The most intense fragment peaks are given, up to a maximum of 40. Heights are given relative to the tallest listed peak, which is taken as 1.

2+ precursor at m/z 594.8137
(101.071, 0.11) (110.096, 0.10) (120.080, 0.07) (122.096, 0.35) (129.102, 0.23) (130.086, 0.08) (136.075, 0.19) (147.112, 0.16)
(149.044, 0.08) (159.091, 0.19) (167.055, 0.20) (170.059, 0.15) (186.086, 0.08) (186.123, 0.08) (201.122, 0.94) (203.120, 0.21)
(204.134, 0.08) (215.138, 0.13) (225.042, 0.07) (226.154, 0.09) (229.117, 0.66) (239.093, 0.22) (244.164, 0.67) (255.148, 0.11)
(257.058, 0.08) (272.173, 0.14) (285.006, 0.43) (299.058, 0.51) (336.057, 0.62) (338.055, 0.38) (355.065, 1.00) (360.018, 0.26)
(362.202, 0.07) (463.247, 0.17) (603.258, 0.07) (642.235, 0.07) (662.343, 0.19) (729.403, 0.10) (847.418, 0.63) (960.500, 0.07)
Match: DLIGQAQTGTGK [very strong, 99%]
Mods: none
Monoisotopic mass: 1187.6146 Da
Error: -1.5 ppm
Intensity explained: 35%
Measured neutral mass: 1187.613 Da
Stretches of unproven order: D1-L2, G4-Q5, A6-Q7, G9-T10
Peak annotations:
  201.122 a2
  229.117 b2
  847.418 y9
  129.102 y1-H2O
  662.343 y7
  463.247 y5
  147.112 y1
  101.071 imm Q
  130.086 y1-NH3
  186.123 y2-H2O
  204.134 y2
  960.500 y10
  362.202 y4

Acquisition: The protease used was trypsin. Instrument = Q Exactive. Fragment peaks have been charge-reduced to 1+ wherever their charge could be determined.